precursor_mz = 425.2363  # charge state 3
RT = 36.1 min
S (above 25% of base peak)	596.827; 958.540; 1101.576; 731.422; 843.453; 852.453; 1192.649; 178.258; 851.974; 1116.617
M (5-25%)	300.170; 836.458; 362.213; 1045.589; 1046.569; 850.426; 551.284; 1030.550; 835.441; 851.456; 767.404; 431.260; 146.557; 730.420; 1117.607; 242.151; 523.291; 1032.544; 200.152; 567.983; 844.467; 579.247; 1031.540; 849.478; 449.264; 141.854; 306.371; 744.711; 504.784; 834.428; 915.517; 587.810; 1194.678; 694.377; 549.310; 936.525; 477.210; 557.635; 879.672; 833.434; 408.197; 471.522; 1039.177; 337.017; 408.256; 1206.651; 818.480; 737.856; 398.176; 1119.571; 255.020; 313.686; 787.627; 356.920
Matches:
* RAWHPPPVSAR, near certain
Mods: none
Calculated monoisotopic mass: 1272.6840 Da
Error: +2.4 ppm
Matched intensity: 34%
Bond coverage: 8 of 10
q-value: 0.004
Organism: Homo sapiens
Peaks accounted for: 200.152 (a2), 313.686 (y6++), 362.213 (y7++), 431.260 (c3), 523.291 (c9++), 549.310 (internal PPPVSA), 551.284 (b4), 843.453 (y8-NH3), 844.467 (z8), 958.540 (c8), 1030.550 (z9), 1045.589 (c9), 1046.569 (y9), 1101.576 (z10), 1116.617 (c10), 1117.607 (y10)

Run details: Source species: Homo sapiens. Experimental condition: clinical group: acute myeloid leukemia; extract: HLA-bound peptides (immunoprecipitation). Proteolytic digestion was not part of the sample preparation. For these spectra the fragmentation method was EThcD.